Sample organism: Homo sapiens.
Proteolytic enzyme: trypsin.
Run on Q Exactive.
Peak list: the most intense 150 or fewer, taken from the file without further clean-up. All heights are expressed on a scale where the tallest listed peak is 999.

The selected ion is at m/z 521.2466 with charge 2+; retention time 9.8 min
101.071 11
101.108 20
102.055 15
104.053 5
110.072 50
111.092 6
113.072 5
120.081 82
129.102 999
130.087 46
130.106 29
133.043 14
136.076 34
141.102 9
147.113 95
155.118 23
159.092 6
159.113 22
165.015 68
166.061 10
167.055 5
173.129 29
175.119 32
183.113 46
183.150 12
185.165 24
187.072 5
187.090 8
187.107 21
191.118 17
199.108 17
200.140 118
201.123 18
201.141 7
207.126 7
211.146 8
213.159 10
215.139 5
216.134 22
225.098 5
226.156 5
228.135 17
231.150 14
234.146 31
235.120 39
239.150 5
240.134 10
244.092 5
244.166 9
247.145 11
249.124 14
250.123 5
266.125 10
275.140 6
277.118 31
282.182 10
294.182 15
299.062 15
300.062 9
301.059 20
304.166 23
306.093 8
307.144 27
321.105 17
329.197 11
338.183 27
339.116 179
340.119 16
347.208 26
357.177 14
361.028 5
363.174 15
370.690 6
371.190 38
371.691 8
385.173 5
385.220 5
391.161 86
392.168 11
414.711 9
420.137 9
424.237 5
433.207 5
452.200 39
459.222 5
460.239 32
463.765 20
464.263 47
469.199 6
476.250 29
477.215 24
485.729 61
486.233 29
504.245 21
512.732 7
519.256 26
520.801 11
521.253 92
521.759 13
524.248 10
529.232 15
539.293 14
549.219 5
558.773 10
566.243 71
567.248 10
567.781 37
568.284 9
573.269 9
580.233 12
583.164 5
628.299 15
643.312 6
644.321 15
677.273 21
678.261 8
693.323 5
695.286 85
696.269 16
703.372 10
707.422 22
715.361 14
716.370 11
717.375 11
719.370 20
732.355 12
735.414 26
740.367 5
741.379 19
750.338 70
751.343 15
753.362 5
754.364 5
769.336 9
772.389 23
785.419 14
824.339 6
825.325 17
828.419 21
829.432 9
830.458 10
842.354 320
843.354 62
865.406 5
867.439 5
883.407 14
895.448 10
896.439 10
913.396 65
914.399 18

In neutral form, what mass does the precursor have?
Mass (neutral) 1040.479 Da, computed as (m/z − 1.00728) × 2.

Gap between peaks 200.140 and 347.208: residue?
The residue matching the gap of 147.068 is phenylalanine (F), residue mass 147.068.

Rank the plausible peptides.
KAFMEC[+57.0215]QK
Confidence in the match: probable, 85%
Alternative assignments: KAFEMC[+57.0215]QK (unlikely, 10%)

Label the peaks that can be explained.
* 147.113 = y1
* 695.286 = y5
* 842.354 = y6
* 913.396 = y7
* 200.140 = b2
* 347.208 = b3
* 129.102 = y1-H2O
* 130.087 = y1-NH3
* 677.273 = y5-H2O
* 678.261 = y5-NH3
* 824.339 = y6-H2O
* 825.325 = y6-NH3
* 183.113 = b2-NH3
* 329.197 = b3-H2O
* 460.239 = b4-H2O
* 101.108 = a1
* 512.732 = precursor-NH3²⁺
* 101.071 = Imm-Q
* 102.055 = Imm-E
* 104.053 = Imm-M
* 120.081 = Imm-F
* 133.043 = Imm-C(cam)
* 130.106 = y1-H2O+i
* 201.141 = b2+i
* 843.354 = y6+i
* 914.399 = y7+i

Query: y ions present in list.
y1, y5, y6 and y7.

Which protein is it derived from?
General transcription factor 3C polypeptide 1 (GTF3C1, Q12789), residues 1466 to 1473.

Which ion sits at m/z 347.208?
That peak, m/z 347.208, is b3: the first 3 residues (KAF), charge 1+.

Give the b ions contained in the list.
b2 and b3.